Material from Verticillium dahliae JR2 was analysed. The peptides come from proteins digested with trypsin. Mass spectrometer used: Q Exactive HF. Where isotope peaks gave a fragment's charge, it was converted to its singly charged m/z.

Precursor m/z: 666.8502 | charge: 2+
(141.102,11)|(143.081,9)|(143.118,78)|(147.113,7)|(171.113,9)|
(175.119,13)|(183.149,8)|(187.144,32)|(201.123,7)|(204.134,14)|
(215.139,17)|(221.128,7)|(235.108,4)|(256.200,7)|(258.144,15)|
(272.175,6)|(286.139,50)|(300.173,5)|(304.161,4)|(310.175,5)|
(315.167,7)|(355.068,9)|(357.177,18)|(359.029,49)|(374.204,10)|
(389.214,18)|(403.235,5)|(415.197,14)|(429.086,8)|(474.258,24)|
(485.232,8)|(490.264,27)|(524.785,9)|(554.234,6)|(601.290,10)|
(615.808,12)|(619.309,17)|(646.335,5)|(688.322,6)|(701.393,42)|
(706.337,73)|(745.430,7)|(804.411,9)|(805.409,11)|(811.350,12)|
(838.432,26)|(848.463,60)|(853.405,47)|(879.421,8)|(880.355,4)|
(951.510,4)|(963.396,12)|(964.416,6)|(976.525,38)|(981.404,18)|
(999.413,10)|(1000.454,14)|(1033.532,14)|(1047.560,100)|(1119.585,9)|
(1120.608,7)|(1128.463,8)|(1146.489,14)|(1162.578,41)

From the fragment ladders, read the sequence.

With m/z 666.8502 and charge 2+, the precursor has a neutral mass of 1331.686 Da.

The y ions, taken from the C-terminus, build up from water plus a proton (19.018):
y1 175.119: +156.101 = R
y2 304.161: +129.042 = E
y3 403.235: +99.074 = V
y? 701.393: +298.158 = a stretch of undetermined residues
y? 848.463: +147.070 = F
y? 976.525: +128.062 = Q
y? 1047.560: +71.035 = A
y? 1162.578: +115.018 = D
From the last y ion to the intact peptide (MH+): 170.12 = L/I with the terminal +57.02

b-ion series, N-terminus onward, starting at 1.007 (a proton):
b1 171.113: +170.106 = L/I with the terminal +57.02
b2 286.139: +115.026 = D
b3 357.177: +71.038 = A
b4 485.232: +128.055 = Q

That gives [+57.0215]-LDAQF[298.158]VER; these steps do not settle the rest. Any L could be I.

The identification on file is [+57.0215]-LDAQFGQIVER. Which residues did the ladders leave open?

The gap of 298.158 is GQI, calculated 298.164.
Total: 1331.683 Da calculated, 1331.686 Da from the precursor.

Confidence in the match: 85%
Interpreted peaks:
143.12,a1
171.11,b1
175.12,y1
258.14,a2
286.14,b2
304.16,y2
357.18,b3
403.24,y3
485.23,b4
701.39,y6
848.46,y7
976.53,y8
1047.56,y9
1162.58,y10